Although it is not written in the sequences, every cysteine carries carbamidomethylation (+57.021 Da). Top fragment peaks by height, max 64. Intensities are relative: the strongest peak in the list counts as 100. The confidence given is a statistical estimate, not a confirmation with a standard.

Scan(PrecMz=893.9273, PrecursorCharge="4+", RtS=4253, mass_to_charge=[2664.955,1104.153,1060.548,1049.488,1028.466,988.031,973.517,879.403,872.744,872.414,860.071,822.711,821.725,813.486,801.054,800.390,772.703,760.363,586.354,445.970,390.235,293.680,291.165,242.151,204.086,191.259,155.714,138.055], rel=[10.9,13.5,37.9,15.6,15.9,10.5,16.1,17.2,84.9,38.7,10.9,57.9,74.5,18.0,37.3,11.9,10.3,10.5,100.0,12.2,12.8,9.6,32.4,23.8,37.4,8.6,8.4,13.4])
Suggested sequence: IQKLESDVSAQM(ox)EYCRTPCTVSCNIPVVSGK - good, 90%
Mods: oxidation on M12
Formula: C148H246N42O52S4
Share of listed intensity explained: 38%
Bonds covered: 9 of 30
Source protein: Fibrinogen beta chain (FGB, P02675)
Location: 209-239
Organism: Homo sapiens
Neutral mass: 3571.680 Da
Order not fixed by the main ion series: I1-Q2, K3-E13, Y14-T17, P18-V21, N24-I25, P26-V27, S29-K31
Peaks accounted for: 586.354 y6, 1060.548 y10, 291.165 y3, 242.151 b2, 813.486 y8, 973.517 y9, 1028.466 b17^2+, 1049.488 y18^2+, 390.235 y4, 293.680 y6^2+

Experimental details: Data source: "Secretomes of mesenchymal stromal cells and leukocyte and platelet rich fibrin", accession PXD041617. Species of origin: Homo sapiens. Sample details: material: L-PRF conditioned medium; extract: conditioned medium, 3 kDa ultrafiltration. The protein sample was treated with trypsin for digestion. Setup: LTQ Orbitrap Elite, HCD.